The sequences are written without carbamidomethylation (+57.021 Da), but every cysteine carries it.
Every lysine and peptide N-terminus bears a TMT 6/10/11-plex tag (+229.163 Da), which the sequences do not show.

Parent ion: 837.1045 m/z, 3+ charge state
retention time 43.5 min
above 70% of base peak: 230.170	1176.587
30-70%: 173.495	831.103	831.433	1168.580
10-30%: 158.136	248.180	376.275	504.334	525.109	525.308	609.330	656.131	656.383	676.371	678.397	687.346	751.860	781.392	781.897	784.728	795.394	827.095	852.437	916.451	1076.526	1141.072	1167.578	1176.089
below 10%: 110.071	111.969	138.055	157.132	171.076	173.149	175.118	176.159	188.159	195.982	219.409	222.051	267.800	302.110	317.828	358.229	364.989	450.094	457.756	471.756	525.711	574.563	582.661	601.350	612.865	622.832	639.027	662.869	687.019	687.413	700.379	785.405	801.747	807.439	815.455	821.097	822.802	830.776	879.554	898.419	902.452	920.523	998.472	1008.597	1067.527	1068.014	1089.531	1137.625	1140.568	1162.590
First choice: QKYEESQSELESSQK with a sodium ion in place of a proton (+21.982 Da); the site is not settled
Confidence: probable
Interpreted peaks:
m/z 230.170: whole tag
m/z 831.433: parent-NH3+++
m/z 831.103: parent-H2O+++
m/z 687.346: y10++
m/z 795.394: b9++
m/z 678.397: y4+
m/z 376.275: y1+
m/z 751.860: y11++
m/z 676.371: b7++
m/z 916.451: b11++
m/z 504.334: y2+
m/z 807.439: y5+
m/z 358.229: b1+
m/z 1140.568: y8-H2O+
m/z 920.523: y6+
m/z 1067.527: b14++

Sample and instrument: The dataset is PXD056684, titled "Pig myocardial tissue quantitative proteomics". The material is from Sus scrofa domesticus. Experimental condition: strain: Large White; material: myocardial tissue. The protease used was trypsin. The measurements used Orbitrap Fusion as the mass spectrometer and HCD for fragmentation.